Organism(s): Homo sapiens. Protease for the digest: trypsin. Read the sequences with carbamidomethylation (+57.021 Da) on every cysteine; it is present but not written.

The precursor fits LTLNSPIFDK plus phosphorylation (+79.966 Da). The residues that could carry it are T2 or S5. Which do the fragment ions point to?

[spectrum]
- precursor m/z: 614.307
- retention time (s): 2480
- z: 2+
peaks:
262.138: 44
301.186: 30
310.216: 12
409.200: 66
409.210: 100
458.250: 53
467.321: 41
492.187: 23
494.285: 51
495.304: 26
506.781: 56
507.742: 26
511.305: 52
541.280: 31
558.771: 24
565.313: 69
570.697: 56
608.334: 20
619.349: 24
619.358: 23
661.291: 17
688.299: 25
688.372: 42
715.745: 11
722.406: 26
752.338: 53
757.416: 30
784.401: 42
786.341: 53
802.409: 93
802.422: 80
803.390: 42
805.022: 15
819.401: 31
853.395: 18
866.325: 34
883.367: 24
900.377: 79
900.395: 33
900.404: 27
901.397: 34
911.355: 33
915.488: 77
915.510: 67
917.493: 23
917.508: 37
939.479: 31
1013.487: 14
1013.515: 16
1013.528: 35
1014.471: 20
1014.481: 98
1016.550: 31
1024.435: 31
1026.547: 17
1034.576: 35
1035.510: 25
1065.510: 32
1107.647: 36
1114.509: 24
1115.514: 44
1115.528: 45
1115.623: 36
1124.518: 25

The ion evidence from y6 at 786.341, y7 at 900.395 and y8 at 1013.487 matches a modified S5 and not a modification on T2. It is on S5, making the peptide LTLNS(ph)PIFDK.

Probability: 0.99
Identified fragments:
262.138: y2
310.216: b3-18
409.210: y3
458.250: y8-98^2
492.187: int LNS(ph)P
565.313: precursor-98^2
608.334: b6-98
619.349: y5
688.299: b6-18
688.372: y6-98
786.341: y6
802.409: y7-98
819.401: b7
883.367: y7-17
900.395: y7
901.397: y7 isotope
915.488: y8-98
1013.487: y8
1016.550: y9-98
1114.509: y9